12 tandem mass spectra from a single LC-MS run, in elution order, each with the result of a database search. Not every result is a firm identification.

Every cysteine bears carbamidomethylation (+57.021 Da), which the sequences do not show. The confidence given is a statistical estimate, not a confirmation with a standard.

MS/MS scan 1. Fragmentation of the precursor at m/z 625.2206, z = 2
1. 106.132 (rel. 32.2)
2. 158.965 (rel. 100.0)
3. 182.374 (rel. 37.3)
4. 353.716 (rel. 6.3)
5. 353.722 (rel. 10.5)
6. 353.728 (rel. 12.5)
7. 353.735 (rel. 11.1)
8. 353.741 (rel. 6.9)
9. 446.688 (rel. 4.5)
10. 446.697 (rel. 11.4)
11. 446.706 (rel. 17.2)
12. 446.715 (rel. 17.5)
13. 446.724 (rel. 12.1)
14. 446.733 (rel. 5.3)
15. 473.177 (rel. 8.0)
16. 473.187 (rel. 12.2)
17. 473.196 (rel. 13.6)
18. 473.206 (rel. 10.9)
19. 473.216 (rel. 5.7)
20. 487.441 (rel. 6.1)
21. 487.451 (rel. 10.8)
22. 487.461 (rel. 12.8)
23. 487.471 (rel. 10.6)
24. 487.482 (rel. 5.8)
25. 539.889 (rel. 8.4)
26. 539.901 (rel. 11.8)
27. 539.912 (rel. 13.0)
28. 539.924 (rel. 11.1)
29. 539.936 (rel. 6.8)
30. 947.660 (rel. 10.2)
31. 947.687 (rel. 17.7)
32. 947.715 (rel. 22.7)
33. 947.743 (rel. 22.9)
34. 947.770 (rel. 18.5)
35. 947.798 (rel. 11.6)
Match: no reliable match
Measured neutral mass: 1248.427 Da

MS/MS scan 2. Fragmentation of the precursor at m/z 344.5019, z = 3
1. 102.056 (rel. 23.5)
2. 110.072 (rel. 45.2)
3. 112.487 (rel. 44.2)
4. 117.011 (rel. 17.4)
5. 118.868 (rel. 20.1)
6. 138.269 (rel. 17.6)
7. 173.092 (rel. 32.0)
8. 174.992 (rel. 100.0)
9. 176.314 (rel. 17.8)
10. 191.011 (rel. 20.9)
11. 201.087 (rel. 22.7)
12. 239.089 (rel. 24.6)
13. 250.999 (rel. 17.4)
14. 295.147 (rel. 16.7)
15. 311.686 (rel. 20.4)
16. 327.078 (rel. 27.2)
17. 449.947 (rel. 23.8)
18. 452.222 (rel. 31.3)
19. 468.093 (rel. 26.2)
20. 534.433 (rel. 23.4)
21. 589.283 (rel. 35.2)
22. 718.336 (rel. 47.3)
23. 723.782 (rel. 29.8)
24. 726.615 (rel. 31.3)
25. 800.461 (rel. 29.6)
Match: IAEEHYNR
Confidence: 0.60
Measured neutral mass: 1030.484 Da
Explained peaks: y5 (718.336) | immonium H (110.072) | y4 (589.283) | y3 (452.222) | immonium E (102.056) | y4²⁺ (295.147)

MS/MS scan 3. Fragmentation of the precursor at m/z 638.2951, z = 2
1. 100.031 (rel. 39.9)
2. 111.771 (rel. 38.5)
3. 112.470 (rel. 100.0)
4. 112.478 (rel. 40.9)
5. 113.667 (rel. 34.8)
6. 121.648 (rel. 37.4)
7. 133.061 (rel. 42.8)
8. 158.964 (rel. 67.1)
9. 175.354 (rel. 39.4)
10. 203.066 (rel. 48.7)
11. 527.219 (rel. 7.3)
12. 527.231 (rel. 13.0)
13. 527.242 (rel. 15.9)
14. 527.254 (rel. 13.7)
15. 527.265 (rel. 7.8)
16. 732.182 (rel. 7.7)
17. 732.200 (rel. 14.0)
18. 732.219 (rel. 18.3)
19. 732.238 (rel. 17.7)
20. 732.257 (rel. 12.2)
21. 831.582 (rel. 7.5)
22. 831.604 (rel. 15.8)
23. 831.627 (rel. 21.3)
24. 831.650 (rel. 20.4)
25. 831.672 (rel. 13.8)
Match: not identified
Measured neutral mass: 1274.576 Da

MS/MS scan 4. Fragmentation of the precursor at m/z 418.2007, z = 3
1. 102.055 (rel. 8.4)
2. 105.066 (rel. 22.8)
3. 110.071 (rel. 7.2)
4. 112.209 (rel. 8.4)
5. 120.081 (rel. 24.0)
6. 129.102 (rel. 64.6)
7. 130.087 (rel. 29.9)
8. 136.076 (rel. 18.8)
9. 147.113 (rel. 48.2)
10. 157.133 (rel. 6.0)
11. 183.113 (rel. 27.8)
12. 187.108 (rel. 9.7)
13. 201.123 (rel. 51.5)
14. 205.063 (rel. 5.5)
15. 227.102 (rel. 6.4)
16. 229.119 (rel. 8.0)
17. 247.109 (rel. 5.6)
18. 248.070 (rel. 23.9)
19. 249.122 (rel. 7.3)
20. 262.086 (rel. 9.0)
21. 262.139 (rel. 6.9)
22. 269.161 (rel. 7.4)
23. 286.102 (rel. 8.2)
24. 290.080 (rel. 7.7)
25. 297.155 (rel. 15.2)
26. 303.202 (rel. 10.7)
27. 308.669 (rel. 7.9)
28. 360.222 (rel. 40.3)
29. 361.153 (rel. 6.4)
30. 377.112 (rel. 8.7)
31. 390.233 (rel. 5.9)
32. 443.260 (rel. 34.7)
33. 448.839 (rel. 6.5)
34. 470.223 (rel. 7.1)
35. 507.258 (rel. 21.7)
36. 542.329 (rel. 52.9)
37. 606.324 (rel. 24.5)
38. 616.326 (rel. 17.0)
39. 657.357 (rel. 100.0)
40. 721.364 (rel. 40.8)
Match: SCEFIPEKDK
Confidence: 0.90
Backbone bonds with an ion: 6 of 9
Measured neutral mass: 1251.580 Da
Residues the ladder does not order: S1-C2, F4-I5, P6-E7
Explained peaks: y1-H2O (129.102) | y1 (147.113) | y1-NH3 (130.087) | immonium F (120.081) | b2 (248.070) | y5 (616.326) | y3-NH3²⁺ (187.108) | b3 (377.112) | immonium E (102.055) | y5²⁺ (308.669) | int(PEKD) (470.223) | y2 (262.139) | y3 (390.233)

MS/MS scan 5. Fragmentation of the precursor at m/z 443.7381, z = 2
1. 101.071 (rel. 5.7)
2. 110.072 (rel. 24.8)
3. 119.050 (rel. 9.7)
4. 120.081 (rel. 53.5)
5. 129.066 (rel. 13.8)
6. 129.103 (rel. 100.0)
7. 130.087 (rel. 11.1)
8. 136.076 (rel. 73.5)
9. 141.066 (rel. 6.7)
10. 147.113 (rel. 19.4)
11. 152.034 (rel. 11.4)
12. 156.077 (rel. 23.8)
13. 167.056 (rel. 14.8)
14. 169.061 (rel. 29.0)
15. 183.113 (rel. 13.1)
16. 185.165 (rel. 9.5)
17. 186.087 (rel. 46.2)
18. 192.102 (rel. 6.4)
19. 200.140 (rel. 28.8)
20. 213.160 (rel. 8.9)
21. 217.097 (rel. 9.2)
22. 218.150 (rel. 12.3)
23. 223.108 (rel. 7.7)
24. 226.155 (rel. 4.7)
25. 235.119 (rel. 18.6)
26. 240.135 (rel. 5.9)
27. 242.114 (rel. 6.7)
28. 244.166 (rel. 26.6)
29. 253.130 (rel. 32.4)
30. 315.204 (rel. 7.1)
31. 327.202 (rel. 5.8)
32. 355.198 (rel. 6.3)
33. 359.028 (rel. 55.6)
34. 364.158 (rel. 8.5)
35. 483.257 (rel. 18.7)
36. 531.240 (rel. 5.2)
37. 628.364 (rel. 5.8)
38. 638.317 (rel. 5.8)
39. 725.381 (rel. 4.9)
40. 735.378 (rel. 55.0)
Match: YTIGYAAK
Confidence: 0.35
Measured neutral mass: 885.462 Da
Explained peaks: y1-H2O (129.103) | immonium Y (136.076) | y2-H2O (200.140) | y1 (147.113) | y2 (218.150) | y1-NH3 (130.087)

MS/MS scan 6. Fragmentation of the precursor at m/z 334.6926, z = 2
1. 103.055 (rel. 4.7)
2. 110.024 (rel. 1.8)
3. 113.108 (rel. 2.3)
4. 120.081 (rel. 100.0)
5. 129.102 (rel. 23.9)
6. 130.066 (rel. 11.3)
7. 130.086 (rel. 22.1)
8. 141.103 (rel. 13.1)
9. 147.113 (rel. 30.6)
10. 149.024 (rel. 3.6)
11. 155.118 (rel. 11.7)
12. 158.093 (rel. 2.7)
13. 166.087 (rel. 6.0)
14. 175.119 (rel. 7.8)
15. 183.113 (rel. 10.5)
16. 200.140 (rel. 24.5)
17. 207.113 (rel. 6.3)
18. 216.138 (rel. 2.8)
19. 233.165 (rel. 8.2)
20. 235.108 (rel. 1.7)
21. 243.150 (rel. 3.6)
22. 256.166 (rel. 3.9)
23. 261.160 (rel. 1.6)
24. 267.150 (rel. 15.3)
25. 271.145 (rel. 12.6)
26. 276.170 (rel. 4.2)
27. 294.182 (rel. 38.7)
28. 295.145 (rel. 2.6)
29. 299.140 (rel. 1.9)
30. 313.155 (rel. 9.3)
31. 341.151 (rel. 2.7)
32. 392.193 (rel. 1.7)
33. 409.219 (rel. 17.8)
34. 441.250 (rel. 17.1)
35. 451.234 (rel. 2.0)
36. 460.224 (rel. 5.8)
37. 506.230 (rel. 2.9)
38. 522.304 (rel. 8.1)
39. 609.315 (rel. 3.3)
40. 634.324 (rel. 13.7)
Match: no reliable match
Measured neutral mass: 667.371 Da

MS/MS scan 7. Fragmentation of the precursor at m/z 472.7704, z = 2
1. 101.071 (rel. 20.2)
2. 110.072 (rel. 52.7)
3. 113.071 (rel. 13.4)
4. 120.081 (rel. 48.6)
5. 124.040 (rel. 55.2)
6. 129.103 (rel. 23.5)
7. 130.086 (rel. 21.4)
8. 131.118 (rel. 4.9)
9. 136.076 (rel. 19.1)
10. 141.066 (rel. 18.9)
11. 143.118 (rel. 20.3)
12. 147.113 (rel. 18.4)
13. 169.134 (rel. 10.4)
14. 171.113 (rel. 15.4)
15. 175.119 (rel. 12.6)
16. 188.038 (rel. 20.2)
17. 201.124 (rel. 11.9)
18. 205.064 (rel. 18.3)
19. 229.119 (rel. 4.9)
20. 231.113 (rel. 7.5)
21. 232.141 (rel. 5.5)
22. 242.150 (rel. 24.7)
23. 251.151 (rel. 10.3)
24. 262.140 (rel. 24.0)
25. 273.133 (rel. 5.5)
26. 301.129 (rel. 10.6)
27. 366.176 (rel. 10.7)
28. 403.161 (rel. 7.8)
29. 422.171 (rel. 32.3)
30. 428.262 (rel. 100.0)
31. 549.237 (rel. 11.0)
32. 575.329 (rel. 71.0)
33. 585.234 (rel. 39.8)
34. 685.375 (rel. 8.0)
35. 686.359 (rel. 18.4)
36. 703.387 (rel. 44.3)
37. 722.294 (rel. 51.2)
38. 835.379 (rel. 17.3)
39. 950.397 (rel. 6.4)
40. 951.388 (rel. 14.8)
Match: no reliable match
Measured neutral mass: 943.526 Da
Some peaks fit a peptide that may have been co-isolated: LGM(+15.99)FDLHYCDK/3 at m/z 472.21, with y1 (147.113) | b2 (171.113) | y2 (262.140) | y3 (422.171) | y4 (585.234) | y5 (722.294) | y6 (835.379) | y7 (950.397)

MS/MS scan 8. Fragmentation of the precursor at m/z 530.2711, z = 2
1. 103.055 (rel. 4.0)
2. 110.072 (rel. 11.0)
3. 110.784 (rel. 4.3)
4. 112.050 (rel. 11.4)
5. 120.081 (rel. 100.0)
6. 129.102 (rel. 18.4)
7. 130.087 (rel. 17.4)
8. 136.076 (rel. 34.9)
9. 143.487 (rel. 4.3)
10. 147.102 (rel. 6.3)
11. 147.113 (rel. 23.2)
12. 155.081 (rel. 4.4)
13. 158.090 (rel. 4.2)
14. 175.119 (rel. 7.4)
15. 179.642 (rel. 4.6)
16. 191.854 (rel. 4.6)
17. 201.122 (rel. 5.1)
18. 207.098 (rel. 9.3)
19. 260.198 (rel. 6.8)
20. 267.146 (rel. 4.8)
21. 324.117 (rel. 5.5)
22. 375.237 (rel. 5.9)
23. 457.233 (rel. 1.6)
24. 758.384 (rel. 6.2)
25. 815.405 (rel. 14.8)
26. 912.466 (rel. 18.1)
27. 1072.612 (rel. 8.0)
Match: FPGGMFYLK
Confidence: 0.95
Backbone bonds with an ion: 5 of 8
Measured neutral mass: 1058.528 Da
Residues the ladder does not order: G4-Y7
Explained peaks: immonium F (120.081) | immonium Y (136.076) | y1 (147.113) | y1-H2O (129.102) | y8 (912.466) | y1-NH3 (130.087) | y7 (815.405) | y2 (260.198) | y6 (758.384) | int(PG) (155.081)

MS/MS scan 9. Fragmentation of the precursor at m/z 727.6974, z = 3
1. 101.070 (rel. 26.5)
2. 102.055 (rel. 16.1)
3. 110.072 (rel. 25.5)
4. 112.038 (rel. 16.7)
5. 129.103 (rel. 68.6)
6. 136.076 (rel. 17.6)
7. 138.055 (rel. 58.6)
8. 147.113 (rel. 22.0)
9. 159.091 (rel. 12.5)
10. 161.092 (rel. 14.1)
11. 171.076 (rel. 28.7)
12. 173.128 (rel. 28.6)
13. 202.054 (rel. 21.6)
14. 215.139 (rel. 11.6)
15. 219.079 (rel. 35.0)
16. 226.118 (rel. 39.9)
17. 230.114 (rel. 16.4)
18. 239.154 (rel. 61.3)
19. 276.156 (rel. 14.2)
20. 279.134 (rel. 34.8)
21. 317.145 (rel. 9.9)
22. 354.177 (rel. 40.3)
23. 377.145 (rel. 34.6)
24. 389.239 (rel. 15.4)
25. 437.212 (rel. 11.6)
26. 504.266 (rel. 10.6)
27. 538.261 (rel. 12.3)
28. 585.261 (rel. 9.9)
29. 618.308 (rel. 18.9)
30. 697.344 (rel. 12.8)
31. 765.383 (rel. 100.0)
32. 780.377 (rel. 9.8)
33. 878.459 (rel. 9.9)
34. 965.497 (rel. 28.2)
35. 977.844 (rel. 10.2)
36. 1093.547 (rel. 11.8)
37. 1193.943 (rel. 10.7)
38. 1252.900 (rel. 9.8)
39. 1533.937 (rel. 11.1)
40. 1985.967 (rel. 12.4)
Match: no reliable match
Measured neutral mass: 2180.070 Da
Some peaks fit a peptide that may have been co-isolated: TSTPQQTEITQSIFNDLEK/3 at m/z 727.36, with y1 (147.113) | y2 (276.156) | y3 (389.239) | y4 (504.266) | y5 (618.308) | y6 (765.383) | y7 (878.459) | y8 (965.497) | y9 (1093.547)

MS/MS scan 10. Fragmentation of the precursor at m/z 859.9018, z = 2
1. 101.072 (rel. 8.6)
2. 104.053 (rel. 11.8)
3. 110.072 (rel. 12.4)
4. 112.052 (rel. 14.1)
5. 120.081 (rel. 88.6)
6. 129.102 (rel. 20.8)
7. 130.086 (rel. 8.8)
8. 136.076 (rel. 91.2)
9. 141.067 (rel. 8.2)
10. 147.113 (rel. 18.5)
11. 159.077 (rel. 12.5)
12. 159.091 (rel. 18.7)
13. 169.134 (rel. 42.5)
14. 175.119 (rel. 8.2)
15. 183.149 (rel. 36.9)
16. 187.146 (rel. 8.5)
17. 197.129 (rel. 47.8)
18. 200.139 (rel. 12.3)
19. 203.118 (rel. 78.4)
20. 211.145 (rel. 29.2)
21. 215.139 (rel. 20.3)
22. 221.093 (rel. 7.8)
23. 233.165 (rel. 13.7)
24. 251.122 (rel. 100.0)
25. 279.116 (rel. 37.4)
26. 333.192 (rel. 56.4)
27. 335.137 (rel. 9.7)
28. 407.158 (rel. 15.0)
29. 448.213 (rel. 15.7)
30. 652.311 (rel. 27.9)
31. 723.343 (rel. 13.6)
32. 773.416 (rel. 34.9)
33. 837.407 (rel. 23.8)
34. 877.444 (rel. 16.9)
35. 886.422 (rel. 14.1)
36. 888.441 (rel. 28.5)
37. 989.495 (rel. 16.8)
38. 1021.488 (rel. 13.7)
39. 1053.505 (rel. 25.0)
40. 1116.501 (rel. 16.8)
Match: FMEPVTQYAGFDWK
Confidence: 0.90
Backbone bonds with an ion: 7 of 13
Measured neutral mass: 1717.789 Da
Residues the ladder does not order: F1-M2, E3-Q7, G10-F11
Explained peaks: a2 (251.122) | immonium Y (136.076) | immonium F (120.081) | y2 (333.192) | int(PV) (197.129) | int(PV-CO) (169.134) | b2 (279.116) | y5 (652.311) | y1-H2O (129.102) | immonium W (159.091) | y1 (147.113) | y3 (448.213) | y7 (886.422) | y6 (723.343) | immonium M (104.053) | y1-NH3 (130.086) | immonium Q (101.072)

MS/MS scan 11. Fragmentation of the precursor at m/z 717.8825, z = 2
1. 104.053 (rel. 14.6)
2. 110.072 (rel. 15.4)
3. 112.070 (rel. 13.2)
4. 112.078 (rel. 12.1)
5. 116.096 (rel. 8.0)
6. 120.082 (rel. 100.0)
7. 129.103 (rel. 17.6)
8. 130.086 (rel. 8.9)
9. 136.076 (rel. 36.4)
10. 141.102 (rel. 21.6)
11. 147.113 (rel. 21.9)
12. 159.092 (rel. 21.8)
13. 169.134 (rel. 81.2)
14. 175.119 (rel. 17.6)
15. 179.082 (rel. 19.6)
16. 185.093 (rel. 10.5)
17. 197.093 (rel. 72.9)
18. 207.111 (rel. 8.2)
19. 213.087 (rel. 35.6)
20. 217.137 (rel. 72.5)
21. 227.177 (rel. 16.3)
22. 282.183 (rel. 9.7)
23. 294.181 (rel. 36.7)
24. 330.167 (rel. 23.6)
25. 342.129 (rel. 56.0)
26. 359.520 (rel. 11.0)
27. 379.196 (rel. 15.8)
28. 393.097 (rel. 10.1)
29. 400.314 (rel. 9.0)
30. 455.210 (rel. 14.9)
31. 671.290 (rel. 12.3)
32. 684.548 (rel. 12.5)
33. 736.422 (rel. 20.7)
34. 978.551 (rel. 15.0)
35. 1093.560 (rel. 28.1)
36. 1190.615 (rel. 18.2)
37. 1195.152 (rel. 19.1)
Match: IMPDEITDLIFK
Confidence: 0.95
Backbone bonds with an ion: 6 of 11
Measured neutral mass: 1433.750 Da
Residues the ladder does not order: I1-M2, E5-I6, T7-I10
Explained peaks: immonium F (120.082) | a2 (217.137) | int(PDE) (342.129) | y2 (294.181) | y9 (1093.560) | int(ITD) (330.167) | y1 (147.113) | y6 (736.422) | y10 (1190.615) | y1-H2O (129.103) | y8 (978.551) | int(PDEI) (455.210) | immonium M (104.053) | int(PDEITD) (671.290) | y1-NH3 (130.086)

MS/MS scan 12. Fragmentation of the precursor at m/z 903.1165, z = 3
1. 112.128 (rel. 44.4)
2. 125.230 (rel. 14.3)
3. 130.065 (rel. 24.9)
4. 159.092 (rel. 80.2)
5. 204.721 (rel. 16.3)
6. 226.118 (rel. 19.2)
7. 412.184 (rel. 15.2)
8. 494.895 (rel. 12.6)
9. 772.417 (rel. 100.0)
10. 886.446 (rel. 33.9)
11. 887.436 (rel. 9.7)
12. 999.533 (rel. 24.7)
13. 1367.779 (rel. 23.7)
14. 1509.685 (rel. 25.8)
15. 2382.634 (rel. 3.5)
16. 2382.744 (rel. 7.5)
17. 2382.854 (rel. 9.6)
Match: unknown
Measured neutral mass: 2706.328 Da

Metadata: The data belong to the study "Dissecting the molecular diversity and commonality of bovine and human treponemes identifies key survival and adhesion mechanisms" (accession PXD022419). Conditions of this sample: organism: Treponema pedis; material: cell pellet. The protein sample was treated with trypsin for digestion. Note that the instrument was Q Exactive.